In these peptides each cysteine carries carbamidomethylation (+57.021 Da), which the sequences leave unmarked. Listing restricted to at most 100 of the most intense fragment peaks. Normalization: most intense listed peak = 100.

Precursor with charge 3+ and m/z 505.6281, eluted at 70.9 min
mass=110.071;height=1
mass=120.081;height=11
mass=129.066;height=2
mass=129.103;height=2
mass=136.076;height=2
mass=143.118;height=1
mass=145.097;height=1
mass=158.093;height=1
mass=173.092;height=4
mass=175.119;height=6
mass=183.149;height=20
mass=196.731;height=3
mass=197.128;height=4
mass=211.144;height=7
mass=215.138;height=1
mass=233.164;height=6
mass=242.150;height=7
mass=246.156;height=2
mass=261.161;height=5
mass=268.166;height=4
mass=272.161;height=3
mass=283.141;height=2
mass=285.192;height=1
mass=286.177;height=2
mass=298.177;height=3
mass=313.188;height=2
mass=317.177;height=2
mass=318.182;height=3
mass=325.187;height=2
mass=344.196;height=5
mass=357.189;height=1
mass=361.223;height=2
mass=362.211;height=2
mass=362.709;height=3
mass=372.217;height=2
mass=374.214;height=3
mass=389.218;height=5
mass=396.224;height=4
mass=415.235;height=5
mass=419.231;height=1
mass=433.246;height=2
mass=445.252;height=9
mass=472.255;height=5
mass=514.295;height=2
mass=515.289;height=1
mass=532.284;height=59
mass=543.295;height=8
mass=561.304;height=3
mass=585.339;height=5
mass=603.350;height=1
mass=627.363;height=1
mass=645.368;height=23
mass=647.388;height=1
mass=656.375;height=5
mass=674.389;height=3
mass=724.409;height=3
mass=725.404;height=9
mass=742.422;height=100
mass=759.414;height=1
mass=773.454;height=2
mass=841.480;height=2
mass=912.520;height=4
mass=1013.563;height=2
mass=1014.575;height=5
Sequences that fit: {"AGIFITAVPLSAQAR": "99%"}
Modified residues: none
Formula: C69H115N19O19
Monoisotopic mass: 1513.8617 Da
Precursor error: +0.5 ppm
Matched intensity: 81%
Bond coverage: 12 of 14
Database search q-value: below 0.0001
Source protein: DNA-directed RNA polymerases I, II, and III subunit RPABC1 (SMACR_01684, A0A8S9A461)
Neutral mass: 1513.862 Da
Annotated peaks: {"imm F": 120.081, "b2": 129.066, "int(TA-CO)": 145.097, "y1-NH3": 158.093, "int(TA)": 173.092, "y1": 175.119, "int(PL-CO)": 183.149, "int(VP)": 197.128, "int(PL)": 211.144, "int(IT)": 215.138, "int(IF-CO)": 233.164, "b3": 242.150, "y2": 246.156, "int(IF)": 261.161, "int(AVP)": 268.166, "int(TAV)": 272.161, "int(ITA)": 286.177, "int(PLS)": 298.177, "int(GIF)": 318.182, "y3-NH3": 357.189, "a4": 361.223, "y7-H2O^2": 362.709, "y3": 374.214, "b4": 389.218, "int(FITA)": 433.246, "y4": 445.252, "y5": 532.284, "b6-H2O": 585.339, "b6": 603.350, "y6-H2O": 627.363, "y6": 645.368, "b7-H2O": 656.375, "b7": 674.389, "y7-H2O": 724.409, "y7": 742.422, "b8": 773.454, "y9": 912.520}

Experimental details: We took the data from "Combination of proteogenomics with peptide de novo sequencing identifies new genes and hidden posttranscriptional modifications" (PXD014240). Sample organism: Sordaria macrospora. Sample conditions: strain: R19027 (wild type); genotype: wild type; genome: PRJNA391581; material: mycelium; time: 7 days; medium: BMM liquid medium; method: trypsin digestion, pH 8. enzyme=trypsin.